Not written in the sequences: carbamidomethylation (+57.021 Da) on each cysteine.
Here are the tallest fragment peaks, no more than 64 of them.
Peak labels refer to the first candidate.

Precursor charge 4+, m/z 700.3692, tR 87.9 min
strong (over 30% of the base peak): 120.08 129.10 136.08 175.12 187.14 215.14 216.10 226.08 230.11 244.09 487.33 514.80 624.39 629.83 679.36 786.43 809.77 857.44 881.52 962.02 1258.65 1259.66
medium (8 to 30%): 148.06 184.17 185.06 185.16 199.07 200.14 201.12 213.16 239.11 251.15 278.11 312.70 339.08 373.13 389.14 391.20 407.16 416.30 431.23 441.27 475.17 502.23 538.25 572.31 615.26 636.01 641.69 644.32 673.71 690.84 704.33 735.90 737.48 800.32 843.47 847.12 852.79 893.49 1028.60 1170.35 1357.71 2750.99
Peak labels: 175.12 [y1 +R]; 416.30 [y3 +LK]; 487.33 [y4 +A]; 624.39 [y5 +H]; 312.70 [y5++]; 737.48 [y6 +I]; 881.52 [y8 +GS]; 441.27 [y8++]; 1028.60 [y9 +F]; 514.80 [y9++]; 572.31 [y10++ +D]; 1258.65 [y11 +D]; 629.83 [y11++]; 1357.71 [y12 +V]; 679.36 [y12++]; 735.90 [y13++ +L]; 786.43 [y14++ +T]; 893.49 [y16++ +TI]; 962.02 [y17++ +H]; 641.69 [y17+++]; 244.09 [b2 +NE]; 373.13 [b3 +E]; 200.14 [y3-NH3++]; 226.08 [b2-H2O]; 216.10 [a2]; 185.16 [int. LV-CO]; 187.14 [int. TI-CO]; 201.12 [int. SI]; 213.16 [int. LV]; 215.14 [int. TI]; 239.11 [int. HT]; 251.15 [int. LH]; 278.11 [int. YN]; 389.14 [int. EYN-H2O]; 391.20 [int. YNL]; 407.16 [int. EYN]; 120.08 [immonium F]; 136.08 [immonium Y]; 1259.66 [y11 13C]
Candidate: NEEYNLLHTITLVDDFGSIHALKR
Confidence: 0.99
Other contenders: n/a
Formula: C125H196N34O39 | Cleavages seen: 16 of 23 | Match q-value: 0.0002 | Protein's organism: Saccharomyces cerevisiae | Neutral mass: 2797.448 Da | Residues the ladder does not order: N1-E2, Y4-L7, T9-I10, G17-S18, L22-K23

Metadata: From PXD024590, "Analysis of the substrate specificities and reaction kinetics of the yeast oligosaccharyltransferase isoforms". The material is from Saccharomyces cerevisiae. The study compares the two isoforms of the yeast oligosaccharyltransferase complex, containing either Ost3p or Ost6p, purified from engineered strains that express only one isoform. Mass spectrometry of the purified complexes measured glycosylation site occupancy (after EndoH treatment) and site-specific glycan profiles on the complex glycoproteins Stt3p, Wbp1p and Ost1p. Kinetic assays with synthetic peptides and lipid-linked oligosaccharides were done separately by UPLC. Sample details: strain: BY4742 derivative; material: purified oligosaccharyltransferase complex; genotype: OST3 complex only (ost6 deletion, OST3 overexpression, OST4-1D4 tag); extract: tryptic peptides, EndoH deglycosylated. Digestion enzyme: trypsin. The peptide ions were fragmented by HCD; the mass spectrometer was Q Exactive.